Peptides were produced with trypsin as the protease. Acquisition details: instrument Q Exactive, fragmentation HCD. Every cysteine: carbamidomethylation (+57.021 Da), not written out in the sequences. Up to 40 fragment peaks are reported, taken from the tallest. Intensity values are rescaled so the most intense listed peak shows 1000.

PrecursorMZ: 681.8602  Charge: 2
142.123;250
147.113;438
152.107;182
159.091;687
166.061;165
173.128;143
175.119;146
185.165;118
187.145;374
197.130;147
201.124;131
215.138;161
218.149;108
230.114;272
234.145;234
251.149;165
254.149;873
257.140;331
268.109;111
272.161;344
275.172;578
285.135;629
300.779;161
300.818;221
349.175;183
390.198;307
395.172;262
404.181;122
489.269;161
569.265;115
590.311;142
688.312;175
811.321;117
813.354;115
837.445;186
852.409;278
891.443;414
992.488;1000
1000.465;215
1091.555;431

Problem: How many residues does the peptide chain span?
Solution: 13 amino acid residues.

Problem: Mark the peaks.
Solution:
147.113 y1
234.145 y2
349.175 y3
891.443 y8
992.488 y9
1091.555 y10
272.161 b3
688.312 y6-NH3
254.149 b3-H2O

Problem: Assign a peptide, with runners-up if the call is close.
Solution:
- GTIVTSVQEVDSK 99%

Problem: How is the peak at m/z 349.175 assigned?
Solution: Ion: y3. m/z: 349.175. Corresponds to the last 3 residues (DSK), charge 1+.

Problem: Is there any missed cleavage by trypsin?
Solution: No missed cleavages.

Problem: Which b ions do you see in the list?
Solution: b3.